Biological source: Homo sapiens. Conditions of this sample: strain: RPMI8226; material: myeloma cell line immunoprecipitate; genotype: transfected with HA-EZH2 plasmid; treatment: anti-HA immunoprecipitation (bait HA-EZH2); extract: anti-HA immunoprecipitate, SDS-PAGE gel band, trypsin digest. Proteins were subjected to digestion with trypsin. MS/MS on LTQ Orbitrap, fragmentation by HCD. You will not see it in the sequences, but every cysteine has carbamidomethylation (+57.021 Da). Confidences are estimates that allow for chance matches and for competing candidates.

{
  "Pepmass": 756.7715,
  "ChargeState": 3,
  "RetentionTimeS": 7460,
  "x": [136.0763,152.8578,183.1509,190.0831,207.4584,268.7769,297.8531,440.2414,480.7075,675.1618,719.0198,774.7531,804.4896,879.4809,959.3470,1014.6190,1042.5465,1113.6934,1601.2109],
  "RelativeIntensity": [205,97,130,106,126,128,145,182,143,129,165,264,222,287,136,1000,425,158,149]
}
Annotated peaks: {"804.4896": "y7", "1014.6190": "y9", "1113.6934": "y10", "879.4809": "b8", "440.2414": "b8^2", "1042.5465": "b9", "136.0763": "imm Y"}
Candidates, best first:
#1 FYAKGALQYLVPILTQTLTK (prob. 90%)
Modified residues: none | Precursor error: -0.1 ppm | Cleavages seen: 5 of 19 | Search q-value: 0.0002 | Source protein: Importin subunit beta-1 (KPNB1, Q14974) | Protein positions: 313-332 | Species: Homo sapiens | Precursor neutral mass: 2267.293 Da | Order not shown by the fragments: F1-Q8, P12-I13, L14-K20